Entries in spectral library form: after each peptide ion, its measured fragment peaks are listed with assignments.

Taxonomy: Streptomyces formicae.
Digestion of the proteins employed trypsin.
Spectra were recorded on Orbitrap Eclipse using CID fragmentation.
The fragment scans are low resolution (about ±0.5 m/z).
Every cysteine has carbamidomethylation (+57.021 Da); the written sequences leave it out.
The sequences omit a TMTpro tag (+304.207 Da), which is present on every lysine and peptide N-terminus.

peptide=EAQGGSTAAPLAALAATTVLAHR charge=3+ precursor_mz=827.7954
282.18 : 11
353.15 : 13
374.14 : 8
383.22 : 9 <y3>
450.17 : 14
450.64 : 10
459.27 : 10
494.74 : 30
495.18 : 27
496.25 : 14 <y4>
539.26 : 21
539.83 : 8
595.35 : 16 <y5>
633.42 : 12 <b3>
644.36 : 11 <b11^2>
679.76 : 24
680.33 : 34 <b12^2>
696.42 : 14 <y6>
702.90 : 13 <y14^2>
703.50 : 22
710.29 : 11
715.31 : 41 <b13^2>
715.96 : 58
729.38 : 8 <b5-H2O or y15-H2O^2>
747.32 : 12 <b5>
748.29 : 12
772.01 : 14 <b14^2>
772.54 : 19
797.46 : 33 <y7>
798.45 : 19 <y7 iso1>
801.63 : 81
807.34 : 12
807.87 : 15 <b15^2>
842.84 : 9
843.45 : 20 <b16^2>
868.44 : 42 <y8>
869.43 : 36
870.42 : 8
926.42 : 9
935.32 : 19
939.53 : 50 <y9>
940.49 : 30 <y9 iso1>
984.53 : 11 <b19-H2O^2>
984.94 : 26
985.48 : 8
1006.42 : 17 <b8>
1007.45 : 11 <b8 iso1>
1052.61 : 21 <y10>
1053.53 : 15 <y10 iso1>
1077.52 : 100 <b9>
1078.49 : 67 <b9 iso1>
1079.44 : 8
1123.62 : 15 <y11>
1124.63 : 19
1154.60 : 13 <b22^2>
1155.15 : 8
1163.57 : 11
1164.01 : 16
1164.57 : 9
1194.67 : 9 <y12>
1195.63 : 11
1404.75 : 20 <y14>
1405.78 : 29
1406.77 : 10
ID confidence: firm, 99%

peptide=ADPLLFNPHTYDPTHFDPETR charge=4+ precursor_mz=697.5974
276.12 : 16 <y2>
451.34 : 44 <y7^2>
491.31 : 28 <b2>
502.24 : 57 <y4>
506.30 : 13
515.24 : 10
550.38 : 100 <y9^2>
564.41 : 16
565.68 : 10
571.77 : 75 <y14^3>
572.36 : 21
580.98 : 38
615.23 : 14
617.19 : 10 <y5>
620.98 : 20
621.42 : 12
624.52 : 54
631.34 : 12
632.29 : 16
644.95 : 9
645.28 : 13
658.84 : 63 <y16^3>
659.44 : 24
660.97 : 54
662.62 : 13
667.42 : 53
675.45 : 61 <b15^3>
679.31 : 28
679.86 : 24
683.08 : 11
688.36 : 17
701.43 : 17 <b4>
729.67 : 15
730.50 : 25
739.77 : 14 <y12^2>
742.18 : 62
758.43 : 10
762.61 : 32
763.00 : 24
763.34 : 10
764.38 : 34 <y6>
766.33 : 12
779.63 : 18
780.07 : 19
808.32 : 16 <y13^2>
814.48 : 18 <b5>
828.85 : 24
829.34 : 10
836.33 : 11
836.83 : 11
838.24 : 55 <b19^3>
844.89 : 90 <b12^2>
845.43 : 69
856.81 : 25 <y14^2>
857.41 : 24
861.96 : 10
877.31 : 9
943.94 : 11 <b14^2>
967.49 : 22
967.95 : 34
968.50 : 21
987.43 : 11
987.91 : 11 <y16^2>
1075.57 : 14 <b7>
ID confidence: firm, 99%

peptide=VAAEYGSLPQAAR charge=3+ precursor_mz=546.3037
175.05 : 3 <y1>
271.62 : 8
272.13 : 2
391.60 : 3
400.66 : 2
419.78 : 10 <b5^2>
420.24 : 4
433.79 : 2
439.19 : 4
448.21 : 15 <b6^2>
448.81 : 11
449.39 : 4
473.14 : 9 <y9-H2O^2 or y9-NH3^2>
475.29 : 5 <b2>
481.66 : 5
482.14 : 7
482.67 : 23 <b7-H2O^2>
483.25 : 20
491.74 : 11
492.20 : 14 <b7^2>
496.18 : 6
496.70 : 7
497.23 : 3
502.36 : 3
504.79 : 60
505.28 : 100
505.92 : 3
511.31 : 10
511.93 : 7
517.17 : 3
517.62 : 3
518.44 : 3 <a3>
520.40 : 7
524.22 : 3
525.14 : 13 <y5-NH3>
525.73 : 11
526.31 : 4
529.11 : 2
531.16 : 6
532.37 : 4
534.52 : 6
535.09 : 6
537.73 : 10 <y10-NH3^2 or y10-H2O^2>
540.61 : 3
542.28 : 41 <y5>
543.27 : 14 <y5 iso1>
561.31 : 10
562.33 : 5
655.30 : 3 <y6>
675.41 : 14 <b4>
676.42 : 8 <b4 iso1>
696.77 : 3
732.33 : 4
732.80 : 3
742.33 : 5 <y7>
743.36 : 3 <y7 iso1>
799.46 : 4 <y8>
838.49 : 3 <b5>
839.32 : 3
944.51 : 2
964.52 : 21 <b7-H2O>
965.52 : 19
983.37 : 2
1096.63 : 3
ID confidence: firm, 99%

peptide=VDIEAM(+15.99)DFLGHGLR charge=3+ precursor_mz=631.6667
345.21 : 3 <y3>
381.24 : 4
400.12 : 4
416.70 : 3
451.26 : 5
458.20 : 2
482.23 : 4 <y4>
490.25 : 2
517.30 : 2
518.40 : 2
519.30 : 10 <b2>
531.22 : 3 <y9^2>
534.82 : 2
539.37 : 16 <y5>
540.24 : 2 <y5 iso1>
547.82 : 6
548.48 : 3
557.70 : 2
558.22 : 3
566.77 : 7 <y10^2>
567.32 : 3
570.81 : 3
571.32 : 3
575.19 : 3
580.40 : 2
593.81 : 6
594.30 : 5
596.61 : 2
596.99 : 4
601.10 : 3
601.65 : 3
602.36 : 8
603.15 : 2
604.46 : 10 <a3>
605.00 : 3
605.53 : 3
607.23 : 2
610.48 : 100
613.74 : 2
614.21 : 2
617.16 : 3
617.70 : 2
619.61 : 6
620.00 : 5
622.28 : 3
622.80 : 7
625.70 : 4
652.37 : 9 <y6>
687.91 : 4 <y12^2>
761.41 : 15 <b4>
762.36 : 3 <b4 iso1>
774.73 : 3
793.31 : 4
793.91 : 3
799.50 : 4 <y7>
832.45 : 7 <b5>
833.43 : 3 <b5 iso1>
859.93 : 3 <b13^2>
866.94 : 3
868.89 : 3
914.21 : 3
914.55 : 3 <y8>
915.43 : 2 <y8 iso1>
1094.49 : 4 <b7>
ID confidence: firm, 99%